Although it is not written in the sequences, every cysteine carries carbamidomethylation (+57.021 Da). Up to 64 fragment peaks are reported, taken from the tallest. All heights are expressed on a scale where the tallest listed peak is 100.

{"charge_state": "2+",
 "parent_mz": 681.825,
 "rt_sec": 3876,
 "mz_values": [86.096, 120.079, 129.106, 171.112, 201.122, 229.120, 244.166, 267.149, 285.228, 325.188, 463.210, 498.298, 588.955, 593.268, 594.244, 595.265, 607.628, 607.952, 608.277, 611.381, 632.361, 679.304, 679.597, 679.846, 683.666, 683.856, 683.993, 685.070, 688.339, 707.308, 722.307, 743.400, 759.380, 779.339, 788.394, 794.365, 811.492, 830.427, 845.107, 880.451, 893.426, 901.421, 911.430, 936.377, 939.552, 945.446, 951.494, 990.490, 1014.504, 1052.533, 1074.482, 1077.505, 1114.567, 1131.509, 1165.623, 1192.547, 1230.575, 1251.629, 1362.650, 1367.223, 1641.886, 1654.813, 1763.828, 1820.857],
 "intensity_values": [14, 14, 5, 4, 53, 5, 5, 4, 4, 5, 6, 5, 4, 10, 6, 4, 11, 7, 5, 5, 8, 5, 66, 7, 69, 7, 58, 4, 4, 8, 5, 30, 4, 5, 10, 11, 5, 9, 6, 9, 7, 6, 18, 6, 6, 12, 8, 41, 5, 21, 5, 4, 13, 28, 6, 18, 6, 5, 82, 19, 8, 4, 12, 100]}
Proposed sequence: VADSPVSLMCAGR
Probability correct: 0.90
Runners-up: -
Modified residues: only the fixed ones
Chemical formula: C55H95N17O19S2
Theoretical neutral mass: 1361.6432 Da
Protein's organism: Pseudomonas fluorescens
Order taken from the database: V1-A2, S7-L8, C10-A11, G12-R13
Fragment assignments:
86.096: imm L/I
171.112: b2
463.210: y4
594.244: y5
794.365: y7
893.426: y8
990.490: y9
1077.505: y10
1131.509: b11
1192.547: y11
1362.650: p

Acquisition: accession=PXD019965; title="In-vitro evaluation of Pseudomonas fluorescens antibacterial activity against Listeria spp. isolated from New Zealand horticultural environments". This one is from Pseudomonas fluorescens. Sample details: material: cells; medium: BHI broth; time: 24 h growth; extract: whole-cell lysate, tryptic digest. The protein sample was treated with trypsin for digestion. Instrument for these spectra: TripleTOF 6600.